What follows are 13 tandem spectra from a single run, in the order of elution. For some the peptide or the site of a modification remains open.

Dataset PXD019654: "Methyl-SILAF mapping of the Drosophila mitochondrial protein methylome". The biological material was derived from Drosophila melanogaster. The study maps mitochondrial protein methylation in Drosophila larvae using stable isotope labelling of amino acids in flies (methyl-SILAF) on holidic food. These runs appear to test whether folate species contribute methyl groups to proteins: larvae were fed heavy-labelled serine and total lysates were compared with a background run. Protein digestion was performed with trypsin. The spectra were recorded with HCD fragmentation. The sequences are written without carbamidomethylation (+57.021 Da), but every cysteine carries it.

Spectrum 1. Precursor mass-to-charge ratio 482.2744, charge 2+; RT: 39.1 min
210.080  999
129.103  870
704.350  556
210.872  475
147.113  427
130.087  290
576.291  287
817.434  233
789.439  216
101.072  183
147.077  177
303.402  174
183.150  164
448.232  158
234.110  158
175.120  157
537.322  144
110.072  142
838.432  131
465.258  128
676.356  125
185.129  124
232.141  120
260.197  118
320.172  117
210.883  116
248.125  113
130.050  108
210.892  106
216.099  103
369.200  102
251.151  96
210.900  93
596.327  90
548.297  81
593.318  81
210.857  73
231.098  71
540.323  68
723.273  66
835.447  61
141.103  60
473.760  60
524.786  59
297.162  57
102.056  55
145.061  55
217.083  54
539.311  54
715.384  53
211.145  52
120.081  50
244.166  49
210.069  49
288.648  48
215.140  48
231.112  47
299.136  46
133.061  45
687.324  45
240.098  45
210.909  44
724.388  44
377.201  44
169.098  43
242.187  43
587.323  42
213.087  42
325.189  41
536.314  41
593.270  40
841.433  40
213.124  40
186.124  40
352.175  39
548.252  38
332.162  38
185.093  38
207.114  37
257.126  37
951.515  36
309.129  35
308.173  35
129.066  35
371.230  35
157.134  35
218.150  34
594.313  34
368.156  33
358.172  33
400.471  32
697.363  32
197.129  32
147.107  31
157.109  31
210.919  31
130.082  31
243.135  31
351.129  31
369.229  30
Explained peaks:
y1 +K	147.113
y2 +L	260.197
b2 +RY	320.172
b3 +Q	448.232
b4 +Q	576.291
b4(2+)	288.648
b5 +Q	704.350
b6 +L	817.434
y1-H2O	129.103
y1-NH3	130.087
y2-H2O	242.187
y3-NH3	371.230
b5-NH3	687.324
a4	548.297
a5	676.356
a6	789.439
prec-NH3(2+)	473.760
internal YQQQ	548.252
imm Q	101.072
Hits:
1. RYQQQLK | low

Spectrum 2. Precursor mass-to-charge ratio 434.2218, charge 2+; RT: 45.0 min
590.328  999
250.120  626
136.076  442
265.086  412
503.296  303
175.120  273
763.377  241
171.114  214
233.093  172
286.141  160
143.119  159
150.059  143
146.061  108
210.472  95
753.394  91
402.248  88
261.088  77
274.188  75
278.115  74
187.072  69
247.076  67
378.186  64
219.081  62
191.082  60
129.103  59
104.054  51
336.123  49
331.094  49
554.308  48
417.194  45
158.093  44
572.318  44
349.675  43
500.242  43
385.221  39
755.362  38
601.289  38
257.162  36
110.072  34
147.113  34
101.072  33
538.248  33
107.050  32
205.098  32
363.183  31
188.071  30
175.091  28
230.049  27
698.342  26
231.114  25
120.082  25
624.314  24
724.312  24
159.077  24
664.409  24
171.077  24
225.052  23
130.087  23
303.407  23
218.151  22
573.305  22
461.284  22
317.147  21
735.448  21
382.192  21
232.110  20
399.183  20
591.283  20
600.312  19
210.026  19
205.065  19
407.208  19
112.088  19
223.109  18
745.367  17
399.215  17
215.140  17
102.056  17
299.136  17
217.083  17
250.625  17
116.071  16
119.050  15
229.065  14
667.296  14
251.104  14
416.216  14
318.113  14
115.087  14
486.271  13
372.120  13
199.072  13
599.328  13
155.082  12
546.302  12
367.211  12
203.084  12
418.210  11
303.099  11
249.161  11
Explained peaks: no ion series assigned
Hits: unidentified

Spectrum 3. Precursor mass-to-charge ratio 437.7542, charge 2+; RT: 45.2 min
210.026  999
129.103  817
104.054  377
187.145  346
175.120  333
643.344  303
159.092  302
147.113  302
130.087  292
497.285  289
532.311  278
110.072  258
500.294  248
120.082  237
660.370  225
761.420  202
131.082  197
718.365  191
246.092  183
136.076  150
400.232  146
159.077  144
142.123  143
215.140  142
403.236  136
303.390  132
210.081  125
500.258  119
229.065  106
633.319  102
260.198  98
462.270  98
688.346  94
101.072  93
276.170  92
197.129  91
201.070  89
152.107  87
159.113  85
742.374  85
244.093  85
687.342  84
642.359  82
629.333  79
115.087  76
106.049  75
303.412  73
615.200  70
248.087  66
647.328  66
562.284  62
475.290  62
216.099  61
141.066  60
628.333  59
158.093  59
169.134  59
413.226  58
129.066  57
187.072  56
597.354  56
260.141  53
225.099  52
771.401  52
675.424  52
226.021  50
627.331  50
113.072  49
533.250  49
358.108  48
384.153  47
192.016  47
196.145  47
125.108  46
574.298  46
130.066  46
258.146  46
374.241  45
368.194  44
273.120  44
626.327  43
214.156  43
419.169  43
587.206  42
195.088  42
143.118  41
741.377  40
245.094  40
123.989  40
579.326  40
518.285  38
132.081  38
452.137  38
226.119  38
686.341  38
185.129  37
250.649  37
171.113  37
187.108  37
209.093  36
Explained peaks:
y1 +K	147.113
y2 +L	260.198
y3 +N	374.241
y4 +T	475.290
y5 +G	532.311
y6 +Q	660.370
y7 +T	761.420
b2 +LT	215.140
y1-H2O	129.103
y1-NH3	130.087
y5-NH3(2+)	258.146
y6-H2O	642.359
y6-NH3	643.344
b2-H2O	197.129
a2	187.145
internal GTN	273.120
imm Q	101.072
Hits:
1. LTQGTNLK | very high
Monoisotopic mass: 873.4920 Da; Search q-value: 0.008; Stretches of unproven order: none

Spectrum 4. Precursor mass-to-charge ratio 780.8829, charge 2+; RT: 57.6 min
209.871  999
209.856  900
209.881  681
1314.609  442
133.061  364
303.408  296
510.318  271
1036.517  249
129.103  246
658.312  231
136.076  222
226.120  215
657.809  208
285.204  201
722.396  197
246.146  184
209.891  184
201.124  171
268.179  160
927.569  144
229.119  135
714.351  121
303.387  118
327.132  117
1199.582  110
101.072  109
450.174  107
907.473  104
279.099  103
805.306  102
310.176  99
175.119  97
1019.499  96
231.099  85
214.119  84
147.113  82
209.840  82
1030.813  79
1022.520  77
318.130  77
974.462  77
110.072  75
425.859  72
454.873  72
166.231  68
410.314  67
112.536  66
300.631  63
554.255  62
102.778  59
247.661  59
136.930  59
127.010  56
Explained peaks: no ion series assigned
Hits: none found

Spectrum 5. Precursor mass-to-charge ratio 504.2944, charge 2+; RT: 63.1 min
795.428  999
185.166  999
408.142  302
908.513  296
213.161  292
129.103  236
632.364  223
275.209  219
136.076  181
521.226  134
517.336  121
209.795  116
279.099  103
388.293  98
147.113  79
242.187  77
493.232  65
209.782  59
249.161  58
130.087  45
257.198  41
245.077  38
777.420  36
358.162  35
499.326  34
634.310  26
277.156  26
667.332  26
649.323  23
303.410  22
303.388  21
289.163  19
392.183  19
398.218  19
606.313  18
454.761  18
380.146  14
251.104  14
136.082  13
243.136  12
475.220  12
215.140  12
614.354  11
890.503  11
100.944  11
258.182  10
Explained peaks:
y1 +K	147.113
y2 +K	275.209
y3 +L	388.293
y6 +EDY	795.428
y6(2+)	398.218
b2 +LV	213.161
y1-H2O	129.103
y1-NH3	130.087
y2-H2O	257.198
y2-NH3	258.182
y6-H2O	777.420
a2	185.166
internal LK	242.187
internal ED	245.077
internal YL-CO	249.161
internal DY-CO	251.104
internal YL	277.156
internal DY	279.099
internal DYL	392.183
internal EDY	408.142
internal EDYL	521.226
imm Y	136.076
Hits:
1. LVEDYLKK | very low
2. VLEDYLKK | very low

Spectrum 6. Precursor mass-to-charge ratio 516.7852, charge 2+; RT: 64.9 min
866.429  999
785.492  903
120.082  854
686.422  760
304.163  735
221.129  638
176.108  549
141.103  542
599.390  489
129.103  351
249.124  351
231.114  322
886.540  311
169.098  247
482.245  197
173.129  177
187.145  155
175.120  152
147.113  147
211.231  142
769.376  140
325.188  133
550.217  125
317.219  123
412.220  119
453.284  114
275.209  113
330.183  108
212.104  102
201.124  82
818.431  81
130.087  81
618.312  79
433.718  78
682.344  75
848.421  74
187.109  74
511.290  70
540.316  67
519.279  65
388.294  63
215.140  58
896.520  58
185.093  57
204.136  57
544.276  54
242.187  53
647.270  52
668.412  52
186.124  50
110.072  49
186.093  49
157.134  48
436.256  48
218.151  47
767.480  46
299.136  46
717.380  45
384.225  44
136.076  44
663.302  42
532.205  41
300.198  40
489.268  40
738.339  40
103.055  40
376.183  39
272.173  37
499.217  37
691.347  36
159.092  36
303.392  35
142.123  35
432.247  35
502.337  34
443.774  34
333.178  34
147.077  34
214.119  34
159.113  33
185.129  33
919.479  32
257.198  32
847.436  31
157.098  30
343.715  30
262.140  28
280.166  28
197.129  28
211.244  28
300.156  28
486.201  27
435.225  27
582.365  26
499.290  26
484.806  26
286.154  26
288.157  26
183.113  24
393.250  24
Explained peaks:
y1 +K	147.113
y2 +D	262.140
y3 +N	376.183
y4 +I	489.268
y5 +E	618.312
y6 +V	717.380
y7 +T	818.431
y8 +T	919.479
b2 +LT	215.140
y1-H2O	129.103
y1-NH3	130.087
b2-H2O	197.129
a2	187.145
Hits:
1. LTTVEINDK | high
Monoisotopic mass: 1031.5499 Da; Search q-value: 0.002; Stretches of unproven order: none
Probably co-isolated: APPSYSDLGK (2+, m/z 517.76): b2 169.098, y2 204.136, y3 317.219, y4 432.247, y5 519.279, y6 682.344, y7 769.376, y8 866.429

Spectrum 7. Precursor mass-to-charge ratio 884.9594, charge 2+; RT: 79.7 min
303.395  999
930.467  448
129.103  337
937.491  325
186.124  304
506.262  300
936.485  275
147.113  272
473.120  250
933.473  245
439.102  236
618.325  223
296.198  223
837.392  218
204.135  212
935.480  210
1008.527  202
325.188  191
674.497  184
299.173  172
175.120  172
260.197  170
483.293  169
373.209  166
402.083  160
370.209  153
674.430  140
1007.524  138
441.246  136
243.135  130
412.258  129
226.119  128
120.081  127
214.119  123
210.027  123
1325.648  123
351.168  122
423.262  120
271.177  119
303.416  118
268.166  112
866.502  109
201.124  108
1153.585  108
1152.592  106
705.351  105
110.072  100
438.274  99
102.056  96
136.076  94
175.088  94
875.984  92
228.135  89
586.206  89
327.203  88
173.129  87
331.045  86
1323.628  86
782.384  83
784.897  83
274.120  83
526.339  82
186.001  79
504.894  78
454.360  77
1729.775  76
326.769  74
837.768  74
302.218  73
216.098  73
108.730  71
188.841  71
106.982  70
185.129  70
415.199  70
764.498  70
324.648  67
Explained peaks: no ion series assigned
Hits: no peptide assigned

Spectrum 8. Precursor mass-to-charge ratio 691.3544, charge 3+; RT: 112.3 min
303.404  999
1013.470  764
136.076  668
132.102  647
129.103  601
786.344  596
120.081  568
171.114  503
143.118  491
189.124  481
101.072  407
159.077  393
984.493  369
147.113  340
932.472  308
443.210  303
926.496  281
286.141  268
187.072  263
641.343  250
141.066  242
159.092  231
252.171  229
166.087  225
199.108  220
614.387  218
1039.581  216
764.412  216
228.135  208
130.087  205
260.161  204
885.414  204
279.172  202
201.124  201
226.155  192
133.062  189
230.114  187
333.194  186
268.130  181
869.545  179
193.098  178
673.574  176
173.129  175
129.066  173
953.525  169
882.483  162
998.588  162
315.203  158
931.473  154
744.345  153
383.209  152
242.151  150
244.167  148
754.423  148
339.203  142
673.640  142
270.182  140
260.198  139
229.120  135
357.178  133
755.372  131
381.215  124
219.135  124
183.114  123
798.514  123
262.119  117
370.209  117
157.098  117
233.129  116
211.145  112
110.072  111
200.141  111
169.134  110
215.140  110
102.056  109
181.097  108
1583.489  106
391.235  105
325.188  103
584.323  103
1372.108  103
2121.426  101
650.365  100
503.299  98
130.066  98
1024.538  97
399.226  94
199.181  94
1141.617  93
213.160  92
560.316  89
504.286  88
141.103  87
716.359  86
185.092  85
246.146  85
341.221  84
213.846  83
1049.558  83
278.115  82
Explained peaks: no ion series assigned
Hits: no peptide assigned

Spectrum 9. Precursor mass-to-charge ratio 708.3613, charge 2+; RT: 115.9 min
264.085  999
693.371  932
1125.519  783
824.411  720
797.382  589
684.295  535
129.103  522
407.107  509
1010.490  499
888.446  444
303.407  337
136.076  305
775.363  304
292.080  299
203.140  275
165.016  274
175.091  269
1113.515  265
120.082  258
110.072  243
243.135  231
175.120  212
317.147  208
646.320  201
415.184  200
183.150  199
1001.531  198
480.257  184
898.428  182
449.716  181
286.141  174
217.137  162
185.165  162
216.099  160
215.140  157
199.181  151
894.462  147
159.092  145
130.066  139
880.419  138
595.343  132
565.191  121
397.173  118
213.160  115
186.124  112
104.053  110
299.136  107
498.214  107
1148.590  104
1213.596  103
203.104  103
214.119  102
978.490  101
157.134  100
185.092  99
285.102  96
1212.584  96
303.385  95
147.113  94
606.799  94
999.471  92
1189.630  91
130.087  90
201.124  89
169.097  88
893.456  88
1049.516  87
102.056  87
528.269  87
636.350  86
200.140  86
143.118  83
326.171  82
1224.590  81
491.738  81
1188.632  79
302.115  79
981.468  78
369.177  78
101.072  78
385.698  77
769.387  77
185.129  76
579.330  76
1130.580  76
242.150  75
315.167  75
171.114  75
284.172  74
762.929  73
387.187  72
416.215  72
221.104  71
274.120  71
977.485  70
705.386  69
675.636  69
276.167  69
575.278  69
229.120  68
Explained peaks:
y1 +R	175.120
y5	575.278
y6 +A	646.320
y7 +E	775.363
y8 +I	888.446
y9 +I	1001.531
y10 +E	1130.580
b3 +GDL	286.141
b4 +E	415.184
b5 +I	528.269
b4-H2O	397.173
a4	387.187
imm E	102.056
Hits:
1. GDLEIIEADVEGR | high
Monoisotopic mass: 1414.6940 Da; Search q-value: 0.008; Stretches of unproven order: G1-L3, D9-G12

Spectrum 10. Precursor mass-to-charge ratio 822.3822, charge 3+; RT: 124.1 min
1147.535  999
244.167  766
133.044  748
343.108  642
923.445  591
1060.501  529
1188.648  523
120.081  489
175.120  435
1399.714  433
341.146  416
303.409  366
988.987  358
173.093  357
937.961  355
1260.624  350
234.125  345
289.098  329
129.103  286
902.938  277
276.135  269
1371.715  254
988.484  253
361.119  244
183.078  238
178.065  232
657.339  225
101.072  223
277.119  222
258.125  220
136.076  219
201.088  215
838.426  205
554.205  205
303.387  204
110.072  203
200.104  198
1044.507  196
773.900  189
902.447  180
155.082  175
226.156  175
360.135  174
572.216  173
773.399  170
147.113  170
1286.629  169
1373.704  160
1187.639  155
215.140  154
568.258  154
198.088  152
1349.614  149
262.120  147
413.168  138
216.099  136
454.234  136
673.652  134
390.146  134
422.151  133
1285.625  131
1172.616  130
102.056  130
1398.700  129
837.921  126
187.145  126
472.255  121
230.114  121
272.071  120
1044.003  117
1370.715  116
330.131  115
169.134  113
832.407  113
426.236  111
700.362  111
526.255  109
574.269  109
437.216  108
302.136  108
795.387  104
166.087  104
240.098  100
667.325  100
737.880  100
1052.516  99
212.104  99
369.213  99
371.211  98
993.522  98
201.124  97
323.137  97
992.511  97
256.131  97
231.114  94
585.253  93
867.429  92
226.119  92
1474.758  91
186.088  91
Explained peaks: no ion series assigned
Hits: not identified

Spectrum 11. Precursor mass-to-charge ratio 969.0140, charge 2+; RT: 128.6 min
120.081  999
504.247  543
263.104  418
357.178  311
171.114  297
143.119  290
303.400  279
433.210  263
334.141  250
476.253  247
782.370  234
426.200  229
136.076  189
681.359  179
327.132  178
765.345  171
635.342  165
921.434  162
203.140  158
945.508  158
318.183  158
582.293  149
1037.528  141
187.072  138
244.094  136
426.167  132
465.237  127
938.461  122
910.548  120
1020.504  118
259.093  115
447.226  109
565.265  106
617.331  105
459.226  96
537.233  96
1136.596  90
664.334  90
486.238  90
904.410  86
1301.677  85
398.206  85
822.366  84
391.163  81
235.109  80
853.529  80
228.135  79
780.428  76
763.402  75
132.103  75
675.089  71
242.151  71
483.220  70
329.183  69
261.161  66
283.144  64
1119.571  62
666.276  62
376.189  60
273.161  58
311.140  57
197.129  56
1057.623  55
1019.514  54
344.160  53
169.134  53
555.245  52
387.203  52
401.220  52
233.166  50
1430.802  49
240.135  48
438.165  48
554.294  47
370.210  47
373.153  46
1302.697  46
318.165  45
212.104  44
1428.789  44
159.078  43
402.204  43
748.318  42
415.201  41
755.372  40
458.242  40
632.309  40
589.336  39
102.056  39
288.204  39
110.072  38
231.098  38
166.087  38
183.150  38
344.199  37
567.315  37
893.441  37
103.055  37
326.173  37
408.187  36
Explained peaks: no ion series assigned
Hits: no reliable match

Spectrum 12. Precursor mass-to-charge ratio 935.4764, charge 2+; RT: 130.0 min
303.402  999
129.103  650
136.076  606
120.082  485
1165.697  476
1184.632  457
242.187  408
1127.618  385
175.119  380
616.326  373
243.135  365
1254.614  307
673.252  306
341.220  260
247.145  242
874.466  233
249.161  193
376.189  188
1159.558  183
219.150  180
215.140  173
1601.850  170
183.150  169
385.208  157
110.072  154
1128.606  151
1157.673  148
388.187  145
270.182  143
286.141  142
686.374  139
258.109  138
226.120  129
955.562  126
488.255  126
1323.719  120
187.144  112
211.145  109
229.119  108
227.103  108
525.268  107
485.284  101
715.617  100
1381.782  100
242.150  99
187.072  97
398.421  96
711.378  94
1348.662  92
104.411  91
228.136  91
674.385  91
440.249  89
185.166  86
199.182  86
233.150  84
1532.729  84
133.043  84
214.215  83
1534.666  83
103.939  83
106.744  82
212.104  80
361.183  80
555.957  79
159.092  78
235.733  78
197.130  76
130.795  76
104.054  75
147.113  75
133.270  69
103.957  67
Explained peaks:
y1 +R	175.119
y3 +AD	361.183
y6 +LSI	674.385
y8 +AE	874.466
y11 +PGV	1127.618
y12 +G	1184.632
b2 +FV	247.145
b3 +E	376.189
a2	219.150
internal GPG	212.104
internal GVA	228.136
imm F	120.082
imm Y	136.076
Hits:
1. FVEFYGPGVAELSIADR | high
Monoisotopic mass: 1868.9309 Da; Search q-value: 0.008; Stretches of unproven order: F1-V2, F4-Y5, P7-V9, A10-E11, L12-I14, A15-D16

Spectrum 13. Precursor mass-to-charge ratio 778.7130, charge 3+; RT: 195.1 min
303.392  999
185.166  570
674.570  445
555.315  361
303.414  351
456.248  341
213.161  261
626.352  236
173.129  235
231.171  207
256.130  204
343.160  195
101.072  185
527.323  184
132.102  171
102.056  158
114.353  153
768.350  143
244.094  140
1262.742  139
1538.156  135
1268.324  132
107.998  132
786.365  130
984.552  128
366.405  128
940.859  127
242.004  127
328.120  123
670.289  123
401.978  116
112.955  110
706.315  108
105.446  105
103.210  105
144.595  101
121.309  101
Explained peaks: no ion series assigned
Hits: unknown